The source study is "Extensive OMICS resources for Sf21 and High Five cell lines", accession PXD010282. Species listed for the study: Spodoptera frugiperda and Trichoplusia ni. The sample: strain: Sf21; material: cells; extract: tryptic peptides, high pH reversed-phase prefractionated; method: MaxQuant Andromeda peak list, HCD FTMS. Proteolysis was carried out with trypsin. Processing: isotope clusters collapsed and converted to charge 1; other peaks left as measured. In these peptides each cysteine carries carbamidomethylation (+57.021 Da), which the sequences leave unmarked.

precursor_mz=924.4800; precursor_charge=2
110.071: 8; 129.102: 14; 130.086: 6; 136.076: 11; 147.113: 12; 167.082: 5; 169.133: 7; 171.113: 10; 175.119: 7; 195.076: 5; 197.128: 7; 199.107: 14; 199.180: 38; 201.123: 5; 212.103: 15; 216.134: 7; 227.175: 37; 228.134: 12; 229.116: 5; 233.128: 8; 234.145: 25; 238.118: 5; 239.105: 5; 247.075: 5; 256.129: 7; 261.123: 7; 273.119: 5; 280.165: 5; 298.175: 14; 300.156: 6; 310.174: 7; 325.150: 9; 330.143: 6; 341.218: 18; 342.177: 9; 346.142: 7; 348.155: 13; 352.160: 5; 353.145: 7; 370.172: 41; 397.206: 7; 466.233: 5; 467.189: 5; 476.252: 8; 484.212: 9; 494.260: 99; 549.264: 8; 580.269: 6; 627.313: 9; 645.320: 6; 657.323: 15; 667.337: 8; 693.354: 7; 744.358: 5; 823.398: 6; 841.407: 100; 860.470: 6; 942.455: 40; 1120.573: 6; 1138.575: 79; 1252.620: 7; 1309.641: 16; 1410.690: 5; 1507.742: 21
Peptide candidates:
- ILNPTGNPVTPSYPYSK (99%)
PTMs: none
Elemental formula: C85H130N20O26
Calculated mass: 1846.9465 Da
Mass error: -0.6 ppm
Share of listed intensity explained: 84%
Backbone bonds with an ion: 14 of 16
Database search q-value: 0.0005
Residues whose order the peaks leave open: P8-V9
Matched peaks: 841.407: y(7), 494.260: y(4), 1138.575: y(10), 370.172: internal NPTG, 942.455: y(8), 199.180: a(2), 227.175: b(2), 234.145: y(2), 1507.742: y(14), 341.218: b(3), 1309.641: y(12), 212.103: internal NP, 657.323: y(5), 129.102: y(1)-H2O, 199.107: internal PT, 298.175: internal PVT, 348.155: internal PSY, 228.134: internal LN, 147.113: y(1), 136.076: imm(Y), 171.113: internal PT-CO, 476.252: y(4)-H2O, 233.128: internal YP-CO, 169.133: internal PV-CO, 197.128: internal PV, 256.129: internal PTG, 261.123: internal YP, 693.354: b(7)-NH3, 397.206: y(3), 1252.620: y(11), 216.134: y(2)-H2O, 130.086: y(1)-NH3, 823.398: y(7)-H2O, 330.143: internal PSY-H2O, 645.320: internal PVTPSY, 1120.573: y(10)-H2O, 1410.690: y(13), 273.119: internal TGN, 201.123: internal VT, 280.165: internal PVT-H2O, 238.118: internal PTG-H2O, 744.358: y(6)